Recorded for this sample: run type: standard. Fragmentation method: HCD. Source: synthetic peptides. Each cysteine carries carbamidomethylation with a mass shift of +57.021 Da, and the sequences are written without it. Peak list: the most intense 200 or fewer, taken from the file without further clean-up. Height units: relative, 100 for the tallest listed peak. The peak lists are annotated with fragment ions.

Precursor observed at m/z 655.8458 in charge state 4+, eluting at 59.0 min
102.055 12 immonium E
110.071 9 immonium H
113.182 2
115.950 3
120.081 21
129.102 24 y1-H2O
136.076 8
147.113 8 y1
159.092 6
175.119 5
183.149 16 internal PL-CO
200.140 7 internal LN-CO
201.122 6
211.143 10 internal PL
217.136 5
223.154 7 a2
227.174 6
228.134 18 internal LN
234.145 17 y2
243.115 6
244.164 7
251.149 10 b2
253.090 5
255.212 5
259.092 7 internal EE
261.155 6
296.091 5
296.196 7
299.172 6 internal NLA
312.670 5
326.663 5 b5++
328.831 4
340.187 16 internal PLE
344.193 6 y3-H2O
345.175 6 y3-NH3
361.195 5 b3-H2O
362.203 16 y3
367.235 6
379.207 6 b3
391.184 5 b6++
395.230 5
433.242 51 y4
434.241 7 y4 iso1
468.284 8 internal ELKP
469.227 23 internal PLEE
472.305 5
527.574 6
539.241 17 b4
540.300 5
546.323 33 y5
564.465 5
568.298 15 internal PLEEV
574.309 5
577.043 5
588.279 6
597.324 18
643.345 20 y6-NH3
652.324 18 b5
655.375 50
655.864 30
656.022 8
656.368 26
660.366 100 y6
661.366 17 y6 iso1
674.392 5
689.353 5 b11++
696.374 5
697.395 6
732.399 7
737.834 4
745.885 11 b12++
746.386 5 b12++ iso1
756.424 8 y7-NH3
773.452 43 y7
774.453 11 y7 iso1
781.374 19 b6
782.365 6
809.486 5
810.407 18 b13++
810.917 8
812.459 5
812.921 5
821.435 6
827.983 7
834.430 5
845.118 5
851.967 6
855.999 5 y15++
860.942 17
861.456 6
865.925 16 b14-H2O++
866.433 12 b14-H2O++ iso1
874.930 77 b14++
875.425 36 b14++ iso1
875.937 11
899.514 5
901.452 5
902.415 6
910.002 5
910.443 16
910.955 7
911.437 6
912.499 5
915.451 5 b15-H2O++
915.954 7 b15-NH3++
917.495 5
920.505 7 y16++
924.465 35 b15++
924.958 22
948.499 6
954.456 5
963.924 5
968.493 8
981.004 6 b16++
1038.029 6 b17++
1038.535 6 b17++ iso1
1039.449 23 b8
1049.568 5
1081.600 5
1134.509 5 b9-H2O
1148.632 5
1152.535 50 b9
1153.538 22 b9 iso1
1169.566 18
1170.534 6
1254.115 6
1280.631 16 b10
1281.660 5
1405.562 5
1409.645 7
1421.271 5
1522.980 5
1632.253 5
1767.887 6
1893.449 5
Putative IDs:
1. HLQCLEEELKPLEEVLNLAQSK: 0.99
Molecular formula: C114H190N30O38S
Mass error: -1.4 ppm
Observed mass: 2619.354 Da
Residues the ladder does not order: H1-L2